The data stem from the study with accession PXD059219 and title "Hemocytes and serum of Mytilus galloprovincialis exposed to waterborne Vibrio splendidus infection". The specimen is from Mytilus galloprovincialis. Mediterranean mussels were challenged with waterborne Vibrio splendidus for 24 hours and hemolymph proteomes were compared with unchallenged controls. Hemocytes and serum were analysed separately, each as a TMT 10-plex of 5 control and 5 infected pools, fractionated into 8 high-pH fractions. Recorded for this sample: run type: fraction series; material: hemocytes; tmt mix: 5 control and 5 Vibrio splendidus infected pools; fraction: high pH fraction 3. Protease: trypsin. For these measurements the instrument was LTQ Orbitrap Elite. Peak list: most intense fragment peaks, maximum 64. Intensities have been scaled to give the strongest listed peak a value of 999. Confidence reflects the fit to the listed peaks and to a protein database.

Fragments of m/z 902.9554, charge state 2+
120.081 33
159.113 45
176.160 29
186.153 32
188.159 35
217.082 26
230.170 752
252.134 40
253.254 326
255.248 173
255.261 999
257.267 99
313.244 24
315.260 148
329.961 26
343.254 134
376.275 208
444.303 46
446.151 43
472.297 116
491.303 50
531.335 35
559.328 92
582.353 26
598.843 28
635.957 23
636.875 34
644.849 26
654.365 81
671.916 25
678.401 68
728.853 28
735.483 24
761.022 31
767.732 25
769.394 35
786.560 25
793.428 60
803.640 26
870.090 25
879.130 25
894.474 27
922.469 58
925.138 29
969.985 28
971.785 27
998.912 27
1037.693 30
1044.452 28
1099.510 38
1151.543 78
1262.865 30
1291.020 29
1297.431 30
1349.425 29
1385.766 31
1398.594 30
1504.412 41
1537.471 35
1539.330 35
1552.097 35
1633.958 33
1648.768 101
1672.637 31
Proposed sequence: (+229.16)-IESFSENDYDK(+229.16)
How sure: secure, 99%
Modified residues: a TMT 6/10/11-plex tag on the N-terminus and a TMT 6/10/11-plex tag on K11
Calculated mass: 1803.8933 Da
Error: +1.7 ppm
Share of listed intensity explained: 41%
Bonds covered: 10 of 10
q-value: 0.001
Organism: Mytilus galloprovincialis
Neutral mass: 1803.896 Da
Residues whose order the peaks leave open: none
Peak labels: [(120.081, "immonium F"), (230.170, "cleaved tag"), (315.260, "a1"), (343.254, "b1"), (376.275, "y1"), (444.303, "a2"), (446.151, "internal-SEND"), (472.297, "b2"), (491.303, "y2"), (531.335, "a3"), (559.328, "b3"), (654.365, "y3"), (769.394, "y4"), (793.428, "b5"), (894.474, "a6"), (922.469, "b6"), (1099.510, "y7"), (1151.543, "b8")]